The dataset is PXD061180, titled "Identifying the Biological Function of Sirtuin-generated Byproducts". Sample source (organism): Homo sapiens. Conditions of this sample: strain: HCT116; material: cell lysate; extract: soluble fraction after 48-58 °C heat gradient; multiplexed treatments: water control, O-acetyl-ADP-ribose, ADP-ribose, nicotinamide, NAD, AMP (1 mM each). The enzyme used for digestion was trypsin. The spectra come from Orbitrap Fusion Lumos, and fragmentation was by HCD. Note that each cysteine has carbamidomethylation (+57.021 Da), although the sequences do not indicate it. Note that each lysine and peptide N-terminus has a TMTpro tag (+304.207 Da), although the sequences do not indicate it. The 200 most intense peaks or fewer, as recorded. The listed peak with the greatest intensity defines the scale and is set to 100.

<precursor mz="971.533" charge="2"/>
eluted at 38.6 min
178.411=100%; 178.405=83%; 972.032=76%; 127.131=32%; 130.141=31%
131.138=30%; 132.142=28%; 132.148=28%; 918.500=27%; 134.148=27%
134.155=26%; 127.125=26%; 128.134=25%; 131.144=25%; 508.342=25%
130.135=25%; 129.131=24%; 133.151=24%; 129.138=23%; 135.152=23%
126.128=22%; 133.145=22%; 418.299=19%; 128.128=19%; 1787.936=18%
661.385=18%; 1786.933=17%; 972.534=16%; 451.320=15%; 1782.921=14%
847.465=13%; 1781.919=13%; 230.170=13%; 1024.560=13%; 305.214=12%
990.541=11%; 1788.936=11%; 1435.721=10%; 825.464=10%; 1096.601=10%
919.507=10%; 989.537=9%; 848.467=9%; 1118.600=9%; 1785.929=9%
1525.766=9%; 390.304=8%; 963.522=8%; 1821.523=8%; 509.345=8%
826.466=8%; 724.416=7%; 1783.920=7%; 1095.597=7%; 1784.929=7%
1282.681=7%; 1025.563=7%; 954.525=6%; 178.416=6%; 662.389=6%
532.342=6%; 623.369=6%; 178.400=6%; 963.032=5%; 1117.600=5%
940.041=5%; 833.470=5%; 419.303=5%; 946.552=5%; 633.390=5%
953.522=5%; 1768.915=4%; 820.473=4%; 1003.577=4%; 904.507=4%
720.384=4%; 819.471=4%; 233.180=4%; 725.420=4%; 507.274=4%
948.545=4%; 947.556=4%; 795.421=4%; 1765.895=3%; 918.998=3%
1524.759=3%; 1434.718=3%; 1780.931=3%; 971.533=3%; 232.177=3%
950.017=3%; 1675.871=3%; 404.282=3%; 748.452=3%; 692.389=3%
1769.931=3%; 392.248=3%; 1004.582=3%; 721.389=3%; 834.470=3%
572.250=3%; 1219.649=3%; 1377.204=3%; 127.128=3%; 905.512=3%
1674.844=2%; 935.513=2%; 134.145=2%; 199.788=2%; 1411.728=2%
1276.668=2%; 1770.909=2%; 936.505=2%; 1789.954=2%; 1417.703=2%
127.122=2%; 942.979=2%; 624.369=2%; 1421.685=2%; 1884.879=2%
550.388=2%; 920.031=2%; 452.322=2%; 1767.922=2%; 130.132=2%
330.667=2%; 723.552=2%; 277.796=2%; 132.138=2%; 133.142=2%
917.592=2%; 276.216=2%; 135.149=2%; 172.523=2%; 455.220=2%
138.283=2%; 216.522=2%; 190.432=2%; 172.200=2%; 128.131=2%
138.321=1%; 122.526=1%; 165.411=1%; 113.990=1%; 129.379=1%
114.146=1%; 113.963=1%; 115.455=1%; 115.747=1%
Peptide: INEWAAQTTDGK
P(correct): 99%
Also possible: nothing close
Calculated monoisotopic mass: 1941.0453 Da | Share of listed intensity explained: 55% | Protein: Serpin H1 (SERPINH1, P50454) | Protein positions: 173-184 | Neutral mass: 1941.051 Da | Specificity: one end was not made by the enzyme | Order not shown by the fragments: none
Matched peaks:
m/z 127.131: reporter ion
m/z 130.141: reporter ion
m/z 131.138: reporter ion
m/z 132.142: reporter ion
m/z 132.148: reporter ion
m/z 918.500: b5
m/z 134.148: reporter ion
m/z 134.155: reporter ion
m/z 127.125: reporter ion
m/z 128.134: reporter ion
m/z 131.144: reporter ion
m/z 508.342: y2
m/z 130.135: reporter ion
m/z 129.131: reporter ion
m/z 133.151: reporter ion
m/z 129.138: reporter ion
m/z 135.152: reporter ion
m/z 126.128: reporter ion
m/z 133.145: reporter ion
m/z 418.299: b1
m/z 128.128: reporter ion
m/z 661.385: b3
m/z 451.320: y1
m/z 847.465: b4
m/z 1024.560: y7
m/z 305.214: tag ion
m/z 990.541: b6 13C
m/z 825.464: y5
m/z 919.507: b5 13C
m/z 989.537: b6
m/z 848.467: b4 13C
m/z 390.304: a1
m/z 509.345: y2 13C
m/z 826.466: y5 13C
m/z 724.416: y4
m/z 1095.597: y8
m/z 1025.563: y7 13C
m/z 662.389: b3 13C
m/z 532.342: b2
m/z 623.369: y3
m/z 1117.600: b7
m/z 419.303: b1 13C
m/z 633.390: a3
m/z 953.522: y6
m/z 819.471: a4
m/z 725.420: y4 13C
m/z 1524.759: y11
m/z 1434.718: b10
m/z 971.533: prec^2+
m/z 127.128: reporter ion
m/z 935.513: y6-H2O
m/z 134.145: reporter ion
m/z 1417.703: b10-NH3
m/z 127.122: reporter ion
m/z 624.369: y3 13C
m/z 452.322: y1 13C
m/z 130.132: reporter ion
m/z 132.138: reporter ion
m/z 133.142: reporter ion
m/z 135.149: reporter ion
m/z 128.131: reporter ion